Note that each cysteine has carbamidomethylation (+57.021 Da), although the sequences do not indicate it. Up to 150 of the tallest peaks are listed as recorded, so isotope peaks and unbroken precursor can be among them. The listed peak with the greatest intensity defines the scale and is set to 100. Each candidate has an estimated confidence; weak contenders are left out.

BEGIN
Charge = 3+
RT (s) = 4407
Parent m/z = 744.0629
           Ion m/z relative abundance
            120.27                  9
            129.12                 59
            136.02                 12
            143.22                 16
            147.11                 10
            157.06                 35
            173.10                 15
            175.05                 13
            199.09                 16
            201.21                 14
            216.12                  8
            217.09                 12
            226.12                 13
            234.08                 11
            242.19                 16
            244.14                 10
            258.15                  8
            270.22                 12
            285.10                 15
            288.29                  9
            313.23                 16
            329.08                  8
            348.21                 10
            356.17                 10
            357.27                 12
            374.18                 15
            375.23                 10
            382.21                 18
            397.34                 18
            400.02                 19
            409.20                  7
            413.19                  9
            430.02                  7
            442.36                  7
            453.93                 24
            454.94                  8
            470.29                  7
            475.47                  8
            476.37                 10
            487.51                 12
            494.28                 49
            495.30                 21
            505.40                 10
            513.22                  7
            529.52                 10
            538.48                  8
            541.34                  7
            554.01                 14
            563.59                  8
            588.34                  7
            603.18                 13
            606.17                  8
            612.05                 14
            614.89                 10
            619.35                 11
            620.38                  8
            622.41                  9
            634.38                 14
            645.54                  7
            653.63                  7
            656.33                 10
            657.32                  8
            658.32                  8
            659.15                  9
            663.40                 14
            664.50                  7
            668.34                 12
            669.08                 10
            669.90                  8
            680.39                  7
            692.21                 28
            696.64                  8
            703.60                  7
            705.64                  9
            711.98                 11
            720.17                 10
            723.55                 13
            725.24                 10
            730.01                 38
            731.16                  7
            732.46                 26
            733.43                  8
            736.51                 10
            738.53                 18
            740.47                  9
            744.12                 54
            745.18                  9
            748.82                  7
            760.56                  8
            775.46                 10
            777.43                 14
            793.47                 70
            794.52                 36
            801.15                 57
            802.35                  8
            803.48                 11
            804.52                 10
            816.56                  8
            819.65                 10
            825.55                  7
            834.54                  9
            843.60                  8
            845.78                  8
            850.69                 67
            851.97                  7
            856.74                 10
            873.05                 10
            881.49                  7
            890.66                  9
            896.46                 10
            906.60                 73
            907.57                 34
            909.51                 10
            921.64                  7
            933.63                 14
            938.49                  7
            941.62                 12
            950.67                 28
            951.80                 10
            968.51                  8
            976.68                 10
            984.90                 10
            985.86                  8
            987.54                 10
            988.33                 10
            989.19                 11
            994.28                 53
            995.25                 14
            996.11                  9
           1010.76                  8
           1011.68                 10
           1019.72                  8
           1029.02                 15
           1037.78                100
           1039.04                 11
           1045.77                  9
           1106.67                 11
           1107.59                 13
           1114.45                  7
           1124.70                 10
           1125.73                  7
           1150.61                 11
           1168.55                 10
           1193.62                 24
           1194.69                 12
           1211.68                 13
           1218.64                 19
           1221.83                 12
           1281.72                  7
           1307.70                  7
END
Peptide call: [+43.0058]-LSSSIVHEIDSILGNKPYSK
Confidence: likely, 80%
Other candidates: none in contention
Neutral mass: 2229.167 Da
Fragment assignments: 147.11: y1 +K, 234.08: y2 +S, 397.34: y3 +Y, 494.28: y4 +P, 622.41: y5 +K, 736.51: y6 +N, 793.47: y7 +G, 906.60: y8 +L, 1019.72: y9 +I, 1106.67: y10 +S, 1221.83: y11 +D, 732.46: y13^2 +EI, 801.15: y14^2 +H, 850.69: y15^2 +V, 950.67: y17^2 +SI, 994.28: y18^2 +S, 1037.78: y19^2 +S, 157.06: b1 +[+43.0058]-L, 244.14: b2 +S, 896.46: b8, 505.40: b9^2 +I, 1124.70: b10 +D, 1211.68: b11 +S, 775.46: y7-H2O, 226.12: b2-H2O, 313.23: b3-H2O, 513.22: b5-H2O, 129.12: a1 or y1-H2O, 554.01: y10^2 or b10-H2O^2, 136.02: imm Y, 495.30: y4 13C, 794.52: y7 13C, 907.57: y8 13C, 1125.73: b10 13C

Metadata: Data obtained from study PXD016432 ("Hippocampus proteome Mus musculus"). Organism of origin: Mus musculus. Proteins were digested with trypsin. Fragmentation by HCD; spectra measured on Orbitrap Fusion ETD. Fragments were measured at unit resolution, so match them within 0.5 m/z.